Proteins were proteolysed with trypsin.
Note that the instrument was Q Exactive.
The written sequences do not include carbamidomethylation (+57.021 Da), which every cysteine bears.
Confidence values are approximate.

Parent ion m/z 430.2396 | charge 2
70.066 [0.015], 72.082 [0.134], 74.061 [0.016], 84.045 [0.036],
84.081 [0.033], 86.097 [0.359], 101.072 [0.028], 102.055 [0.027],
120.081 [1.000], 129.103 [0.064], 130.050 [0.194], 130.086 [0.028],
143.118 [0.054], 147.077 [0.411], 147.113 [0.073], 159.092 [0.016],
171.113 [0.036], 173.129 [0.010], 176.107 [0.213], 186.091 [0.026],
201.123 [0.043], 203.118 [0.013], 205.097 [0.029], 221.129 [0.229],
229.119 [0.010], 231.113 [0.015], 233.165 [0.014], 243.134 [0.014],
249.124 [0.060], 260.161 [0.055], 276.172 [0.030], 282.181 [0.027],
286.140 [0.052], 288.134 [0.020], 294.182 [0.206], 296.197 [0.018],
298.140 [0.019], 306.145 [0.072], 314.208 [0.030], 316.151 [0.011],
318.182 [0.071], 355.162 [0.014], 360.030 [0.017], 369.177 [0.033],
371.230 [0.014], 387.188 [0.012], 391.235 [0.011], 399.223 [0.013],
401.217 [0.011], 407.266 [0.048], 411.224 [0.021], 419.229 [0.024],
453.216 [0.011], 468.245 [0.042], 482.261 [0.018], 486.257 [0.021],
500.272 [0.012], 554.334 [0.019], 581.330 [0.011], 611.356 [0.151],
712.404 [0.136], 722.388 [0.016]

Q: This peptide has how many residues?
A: Its length is 7 residues.

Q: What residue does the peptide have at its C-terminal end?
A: Lysine (K).

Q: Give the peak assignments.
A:
- imm. T, 74.061
- imm. K-NH3, 84.081
- imm. L/I, 86.097
- imm. F, 120.081
- y1-H2O, 129.103
- y1-NH3, 130.086
- y1, 147.113
- int. GF, 205.097
- a2, 221.129
- b2-H2O, 231.113
- b2, 249.124
- y2-H2O, 276.172
- b3-H2O, 288.134
- y2, 294.182
- b3, 306.145
- int. GFI, 318.182
- y3, 407.266
- int. TGFI, 419.229
- b4, 453.216
- y4, 554.334
- y5, 611.356
- y6, 712.404

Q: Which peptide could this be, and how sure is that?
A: FTGFIFK (99%)

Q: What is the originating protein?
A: Peptide chain release factor 3 (prfC, Q7MZN3), residues 296 to 302.

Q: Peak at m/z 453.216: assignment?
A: The annotation at m/z 453.216 is b4, which stands for the first 4 residues (FTGF), charge 1+.